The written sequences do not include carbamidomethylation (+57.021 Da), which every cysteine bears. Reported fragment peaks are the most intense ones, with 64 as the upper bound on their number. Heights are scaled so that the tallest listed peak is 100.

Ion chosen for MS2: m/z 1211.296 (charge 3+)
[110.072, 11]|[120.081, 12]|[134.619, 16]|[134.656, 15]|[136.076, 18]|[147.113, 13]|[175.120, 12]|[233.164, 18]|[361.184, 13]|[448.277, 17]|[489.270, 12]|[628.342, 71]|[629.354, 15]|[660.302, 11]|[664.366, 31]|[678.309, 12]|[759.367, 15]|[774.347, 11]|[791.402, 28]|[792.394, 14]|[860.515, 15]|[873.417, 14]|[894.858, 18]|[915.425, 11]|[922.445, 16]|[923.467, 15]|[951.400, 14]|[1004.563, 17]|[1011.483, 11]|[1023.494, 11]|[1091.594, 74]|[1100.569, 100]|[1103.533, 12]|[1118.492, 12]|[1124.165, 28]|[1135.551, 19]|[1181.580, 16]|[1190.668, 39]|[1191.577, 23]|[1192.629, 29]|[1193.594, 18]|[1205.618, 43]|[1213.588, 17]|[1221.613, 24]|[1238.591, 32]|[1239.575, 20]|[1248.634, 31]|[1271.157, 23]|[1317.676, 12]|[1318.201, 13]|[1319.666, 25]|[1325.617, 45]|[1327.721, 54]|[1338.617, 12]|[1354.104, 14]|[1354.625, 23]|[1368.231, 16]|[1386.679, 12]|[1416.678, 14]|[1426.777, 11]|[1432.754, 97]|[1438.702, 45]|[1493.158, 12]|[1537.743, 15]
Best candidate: GDLQQQNITHIAIPQEAYNAVHVSGSPTTLTTVK (fairly high, 90%)
Bond coverage: 12 of 33; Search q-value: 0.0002; Protein match: Glutamine rich 1 (QRICH1, E1BTP9); Protein's organism: Gallus gallus; Order taken from the database: G1-I8, T9-H10, P14-V21, G25-S26, P27-L30, T31-V33
Identified fragments: {"y1": 147.113, "y4": 448.277, "y8": 860.515, "y10": 1004.563, "y11": 1091.594, "y12": 1190.668, "y13": 1327.721, "y13++": 664.366, "y21++": 1100.569, "y23++": 1192.629, "y26++": 1368.231, "b10": 1135.551, "b11": 1248.634, "b12": 1319.666, "b13": 1432.754, "b22++": 1221.613, "b23++": 1271.157, "b26++": 1386.679, "prec-NH3+++": 1205.618, "immonium H": 110.072, "immonium Y": 136.076}

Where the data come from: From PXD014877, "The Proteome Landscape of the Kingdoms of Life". Experimental condition: organism: Gallus gallus; fraction: high-pH fraction 7. The proteins were cleaved with trypsin. Fragmentation was carried out by HCD, with Q Exactive as the instrument.